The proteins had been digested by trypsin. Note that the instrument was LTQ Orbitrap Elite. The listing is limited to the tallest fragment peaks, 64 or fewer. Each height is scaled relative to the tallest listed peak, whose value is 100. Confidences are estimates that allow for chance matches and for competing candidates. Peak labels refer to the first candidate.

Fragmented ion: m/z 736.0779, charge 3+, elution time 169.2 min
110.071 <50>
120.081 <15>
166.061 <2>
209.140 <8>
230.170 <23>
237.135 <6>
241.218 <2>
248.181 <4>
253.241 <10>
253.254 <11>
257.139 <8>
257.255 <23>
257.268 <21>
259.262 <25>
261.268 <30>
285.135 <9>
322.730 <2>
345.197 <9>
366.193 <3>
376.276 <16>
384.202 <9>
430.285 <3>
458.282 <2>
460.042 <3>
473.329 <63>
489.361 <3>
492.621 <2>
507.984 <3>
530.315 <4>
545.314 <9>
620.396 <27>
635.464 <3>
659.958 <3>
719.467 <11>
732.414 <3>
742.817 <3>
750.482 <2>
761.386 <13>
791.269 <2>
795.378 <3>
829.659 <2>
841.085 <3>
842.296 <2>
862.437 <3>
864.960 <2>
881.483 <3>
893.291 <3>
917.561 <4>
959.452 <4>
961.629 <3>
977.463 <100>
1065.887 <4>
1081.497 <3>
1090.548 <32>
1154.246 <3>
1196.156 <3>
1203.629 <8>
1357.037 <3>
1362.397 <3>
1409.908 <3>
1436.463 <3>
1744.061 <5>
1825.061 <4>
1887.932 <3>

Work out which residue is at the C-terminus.
Residue: lysine (K).

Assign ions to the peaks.
y1 = 376.276 | y2 = 473.329 | y3 = 620.396 | y4 = 719.467 | b1 = 345.197 | b2 = 458.282 | b3 = 545.314 | b5 = 761.386 | b6 = 862.437 | b7 = 977.463 | b8 = 1090.548 | b9 = 1203.629 | b7-H2O = 959.452 | a2 = 430.285 | int HV-CO = 209.140 | int HV = 237.135 | int FH-CO = 257.139 | int FH = 285.135 | int FHV = 384.202 | H immonium = 110.071 | F immonium = 120.081 | cleaved tag = 230.170

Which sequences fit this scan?
[TMT6plex]-DLSTDTDLIFHVFPK[TMT6plex]
Chance of being right: 0.99

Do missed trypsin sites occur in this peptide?
None present.

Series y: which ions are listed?
y1, y2, y3 and y4.

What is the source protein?
EGF-like domain-containing protein (MGAL_10B006051, A0A8B6G275), residues 1708 to 1722; number of other genes with the same peptide: 4.

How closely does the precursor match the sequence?
Calc. m/z 736.0768, error +1.4 ppm.